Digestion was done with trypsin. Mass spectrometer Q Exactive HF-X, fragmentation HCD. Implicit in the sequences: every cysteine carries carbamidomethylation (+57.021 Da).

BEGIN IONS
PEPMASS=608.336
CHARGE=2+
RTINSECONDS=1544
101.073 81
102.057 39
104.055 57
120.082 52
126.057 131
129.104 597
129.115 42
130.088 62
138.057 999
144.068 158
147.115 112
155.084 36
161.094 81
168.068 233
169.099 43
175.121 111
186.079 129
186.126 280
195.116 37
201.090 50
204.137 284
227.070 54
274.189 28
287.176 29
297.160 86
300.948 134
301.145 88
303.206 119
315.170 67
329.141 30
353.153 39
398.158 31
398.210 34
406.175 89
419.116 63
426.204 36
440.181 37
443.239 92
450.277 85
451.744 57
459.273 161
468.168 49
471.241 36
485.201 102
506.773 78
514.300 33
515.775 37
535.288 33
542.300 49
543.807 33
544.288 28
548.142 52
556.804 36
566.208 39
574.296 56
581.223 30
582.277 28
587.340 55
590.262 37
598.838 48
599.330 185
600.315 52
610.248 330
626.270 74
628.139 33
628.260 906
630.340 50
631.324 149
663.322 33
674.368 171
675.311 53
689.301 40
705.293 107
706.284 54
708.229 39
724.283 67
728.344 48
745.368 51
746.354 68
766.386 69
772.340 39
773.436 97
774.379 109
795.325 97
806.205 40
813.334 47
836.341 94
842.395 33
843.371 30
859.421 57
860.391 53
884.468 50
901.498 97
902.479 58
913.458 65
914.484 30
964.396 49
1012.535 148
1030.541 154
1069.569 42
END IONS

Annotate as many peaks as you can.
ion	m/z
y1 +K	147.115
y2 +G	204.137
y3 +V	303.206
y4 +F	450.277
y5 +H	587.340
y6 +S	674.368
y7 +V	773.436
y8 +Q	901.498
y9 +E	1030.541
y9(2+)	515.775
b2 +GK	186.126
b3 +E	315.170
b5 +QV	542.300
b7 +SH	766.386
b8 +F	913.458
b9 +V	1012.535
b9(2+)	506.773
b10 +G	1069.569
b10(2+)	535.288
y1-H2O	129.104
y1-NH3	130.088
y8-NH3	884.468
b2-NH3	169.099
b3-H2O	297.160
b4-NH3	426.204
a3	287.176
precursor-H2O(2+)	599.330
VSHF internal	471.241
imm Q	101.073
imm E	102.057
imm F	120.082

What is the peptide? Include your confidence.
1) GKEQVSHFVGK (prob. 99%)

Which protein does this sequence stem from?
Class I SAM-dependent rRNA methyltransferase (CKN69_12865, A0A2R8A2A3, Carnobacterium divergens), residues 162 to 172.

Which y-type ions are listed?
y1, y2, y3, y4, y5, y6, y7, y8 and y9.